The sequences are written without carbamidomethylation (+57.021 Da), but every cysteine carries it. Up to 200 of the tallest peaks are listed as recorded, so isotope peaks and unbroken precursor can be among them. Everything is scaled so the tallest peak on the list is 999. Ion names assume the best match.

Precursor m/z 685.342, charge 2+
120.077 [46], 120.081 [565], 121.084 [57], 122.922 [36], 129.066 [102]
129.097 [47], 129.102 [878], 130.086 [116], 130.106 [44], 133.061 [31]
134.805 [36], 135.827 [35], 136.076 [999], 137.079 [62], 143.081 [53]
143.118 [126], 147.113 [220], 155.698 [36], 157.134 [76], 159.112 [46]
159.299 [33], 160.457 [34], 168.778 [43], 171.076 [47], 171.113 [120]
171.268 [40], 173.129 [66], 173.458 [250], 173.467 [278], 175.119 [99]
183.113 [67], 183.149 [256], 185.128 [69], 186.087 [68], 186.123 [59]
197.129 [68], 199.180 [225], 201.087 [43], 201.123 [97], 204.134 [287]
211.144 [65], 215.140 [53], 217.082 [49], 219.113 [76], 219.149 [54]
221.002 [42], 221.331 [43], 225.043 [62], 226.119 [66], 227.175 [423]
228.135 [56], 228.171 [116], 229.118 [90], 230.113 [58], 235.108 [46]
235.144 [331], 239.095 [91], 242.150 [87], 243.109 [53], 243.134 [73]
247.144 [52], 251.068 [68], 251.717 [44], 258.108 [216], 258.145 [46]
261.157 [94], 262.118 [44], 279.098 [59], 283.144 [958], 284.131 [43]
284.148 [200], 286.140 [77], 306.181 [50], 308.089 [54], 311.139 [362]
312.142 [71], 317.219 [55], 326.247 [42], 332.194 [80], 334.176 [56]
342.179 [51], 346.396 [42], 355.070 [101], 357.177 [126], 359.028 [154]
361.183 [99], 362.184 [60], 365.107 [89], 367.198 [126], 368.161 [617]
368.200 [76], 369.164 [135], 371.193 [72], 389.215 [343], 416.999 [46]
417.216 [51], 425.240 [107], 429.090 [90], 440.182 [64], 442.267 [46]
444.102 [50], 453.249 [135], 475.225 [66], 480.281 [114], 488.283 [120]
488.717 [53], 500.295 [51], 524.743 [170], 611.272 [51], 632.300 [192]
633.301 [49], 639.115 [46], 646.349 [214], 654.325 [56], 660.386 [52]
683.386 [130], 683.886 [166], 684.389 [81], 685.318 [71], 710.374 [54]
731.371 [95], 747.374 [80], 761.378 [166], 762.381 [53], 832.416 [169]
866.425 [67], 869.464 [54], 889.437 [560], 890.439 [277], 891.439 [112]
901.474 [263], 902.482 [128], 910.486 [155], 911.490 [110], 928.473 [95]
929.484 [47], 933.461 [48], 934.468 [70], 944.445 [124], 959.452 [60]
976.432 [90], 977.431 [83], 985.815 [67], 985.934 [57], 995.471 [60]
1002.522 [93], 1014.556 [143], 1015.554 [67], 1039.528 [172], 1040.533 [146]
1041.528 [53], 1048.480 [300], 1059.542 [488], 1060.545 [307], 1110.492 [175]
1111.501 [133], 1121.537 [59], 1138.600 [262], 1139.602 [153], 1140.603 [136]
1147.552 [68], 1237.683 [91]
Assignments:
m/z 147.113: y1
m/z 261.157: y2
m/z 332.194: y3
m/z 389.215: y4
m/z 488.283: y5
m/z 646.349: y7
m/z 761.378: y8
m/z 832.416: y9
m/z 889.437: y10
m/z 1002.522: y11
m/z 1059.542: y12
m/z 311.139: b2
m/z 368.161: b3
m/z 129.102: y1-H2O
m/z 130.086: y1-NH3
m/z 283.144: a2
m/z 228.135: int(GLG)
m/z 242.150: int(LGA)
m/z 243.109: int(GAN)
m/z 258.145: int(GTV)
m/z 334.176: int(YGL)
m/z 342.179: int(VGAN)
m/z 357.177: int(LGAD)
m/z 120.081: Imm-F
m/z 136.076: Imm-Y
m/z 121.084: Imm-F isotope
m/z 130.106: y1-H2O isotope
m/z 137.079: Imm-Y isotope
m/z 284.148: a2 isotope
m/z 312.142: b2 isotope
m/z 369.164: b3 isotope
m/z 762.381: y8 isotope
m/z 890.439: y10 isotope
m/z 891.439: y10 2nd isotope
m/z 1060.545: y12 isotope
Putative IDs:
1) FYGLGADGTVGANK: low
2) FYGIGADGTVGANK: very low
The I/L forms fit the peaks equally well.

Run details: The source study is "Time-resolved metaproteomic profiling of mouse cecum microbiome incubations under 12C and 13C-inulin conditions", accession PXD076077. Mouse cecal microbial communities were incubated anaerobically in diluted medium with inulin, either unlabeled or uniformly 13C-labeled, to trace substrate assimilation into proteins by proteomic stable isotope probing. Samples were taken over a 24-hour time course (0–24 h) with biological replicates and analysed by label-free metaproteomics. The enzyme used for digestion was trypsin. MS instrument: Orbitrap Fusion | fragmentation: HCD.